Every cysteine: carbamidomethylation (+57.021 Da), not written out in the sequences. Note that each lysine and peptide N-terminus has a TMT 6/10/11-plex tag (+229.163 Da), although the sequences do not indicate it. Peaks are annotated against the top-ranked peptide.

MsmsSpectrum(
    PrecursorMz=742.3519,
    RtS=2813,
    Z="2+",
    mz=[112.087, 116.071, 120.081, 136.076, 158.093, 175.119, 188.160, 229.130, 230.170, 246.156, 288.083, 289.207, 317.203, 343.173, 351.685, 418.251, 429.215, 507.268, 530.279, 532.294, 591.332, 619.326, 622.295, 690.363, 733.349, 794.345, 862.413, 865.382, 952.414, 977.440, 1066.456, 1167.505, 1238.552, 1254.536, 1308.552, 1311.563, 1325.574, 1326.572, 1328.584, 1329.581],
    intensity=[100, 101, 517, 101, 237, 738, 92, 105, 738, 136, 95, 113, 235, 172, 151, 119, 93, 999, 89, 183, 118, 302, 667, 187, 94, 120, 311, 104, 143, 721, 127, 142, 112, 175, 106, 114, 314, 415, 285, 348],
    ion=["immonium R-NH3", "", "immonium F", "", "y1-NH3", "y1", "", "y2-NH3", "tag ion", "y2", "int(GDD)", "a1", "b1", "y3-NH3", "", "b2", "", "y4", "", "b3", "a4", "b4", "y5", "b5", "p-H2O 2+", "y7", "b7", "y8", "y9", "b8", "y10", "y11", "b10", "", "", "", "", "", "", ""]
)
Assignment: STNSAGDDFNAR
ID confidence: 99%
Lower-ranked matches: n/a
Mass error: -0.6 ppm; Protein match: Survival of motor neuron-related-splicing factor 30 (Tdrd3, Q9VUH8); Residues: 557-568; Residues the ladder does not order: G6-D7, F9-N10

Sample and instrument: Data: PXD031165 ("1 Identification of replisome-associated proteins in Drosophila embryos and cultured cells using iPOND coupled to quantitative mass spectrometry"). The origin of the sample is Drosophila melanogaster. The sample was digested using trypsin. The fragments were produced by HCD.